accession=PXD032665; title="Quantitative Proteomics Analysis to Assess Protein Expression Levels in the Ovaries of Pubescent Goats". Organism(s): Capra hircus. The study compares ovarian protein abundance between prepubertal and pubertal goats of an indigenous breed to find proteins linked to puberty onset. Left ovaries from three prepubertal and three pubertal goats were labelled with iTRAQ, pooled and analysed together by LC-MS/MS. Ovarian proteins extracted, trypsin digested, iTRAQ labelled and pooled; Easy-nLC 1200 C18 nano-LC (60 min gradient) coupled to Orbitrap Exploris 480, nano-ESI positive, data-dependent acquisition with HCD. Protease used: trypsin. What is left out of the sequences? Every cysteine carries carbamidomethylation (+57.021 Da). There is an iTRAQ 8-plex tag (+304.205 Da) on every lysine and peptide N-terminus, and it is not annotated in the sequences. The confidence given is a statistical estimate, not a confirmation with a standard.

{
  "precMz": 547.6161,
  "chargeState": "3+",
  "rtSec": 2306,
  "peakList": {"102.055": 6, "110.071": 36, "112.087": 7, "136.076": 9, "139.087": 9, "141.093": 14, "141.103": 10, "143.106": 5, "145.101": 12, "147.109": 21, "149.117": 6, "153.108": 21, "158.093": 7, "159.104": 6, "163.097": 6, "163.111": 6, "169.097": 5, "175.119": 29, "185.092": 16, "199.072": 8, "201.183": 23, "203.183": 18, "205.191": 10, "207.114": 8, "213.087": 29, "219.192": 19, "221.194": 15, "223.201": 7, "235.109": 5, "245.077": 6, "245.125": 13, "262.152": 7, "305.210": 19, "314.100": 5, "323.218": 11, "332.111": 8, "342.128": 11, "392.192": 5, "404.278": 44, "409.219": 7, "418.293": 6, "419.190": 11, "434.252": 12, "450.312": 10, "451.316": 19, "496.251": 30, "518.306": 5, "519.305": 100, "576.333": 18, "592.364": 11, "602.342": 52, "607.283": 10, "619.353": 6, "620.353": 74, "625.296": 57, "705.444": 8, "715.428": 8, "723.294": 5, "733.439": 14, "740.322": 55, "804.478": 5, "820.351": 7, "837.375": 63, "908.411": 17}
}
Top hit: VDTIAPDESFSR
Probability: 99%
PTMs: only the fixed ones
Precursor mass error: -5.8 ppm
Intensity explained: 70%
Backbone bonds with an ion: 11 of 11
Protein's organism: Capra hircus
Measured neutral mass: 1639.826 Da
Annotated peaks:
102.055 E immonium
112.087 R-NH3 immonium
141.103 internal AP-CO
158.093 y1-NH3
169.097 internal AP
175.119 y1
185.092 internal PD-CO
207.114 internal SF-CO
213.087 internal PD
235.109 internal SF
245.077 internal DE
245.125 y2-NH3
262.152 y2
305.210 cleaved tag
314.100 internal DES-H2O
332.111 internal DES
342.128 internal PDE
392.192 y3-NH3
404.278 b1
409.219 y3
419.190 y7²⁺
496.251 y4
519.305 b2
592.364 a3
602.342 b3-H2O
607.283 y5-H2O
620.353 b3
625.296 y5
705.444 a4
715.428 b4-H2O
723.294 y6-NH3
733.439 b4
740.322 y6
804.478 b5
820.351 y7-NH3
837.375 y7
908.411 y8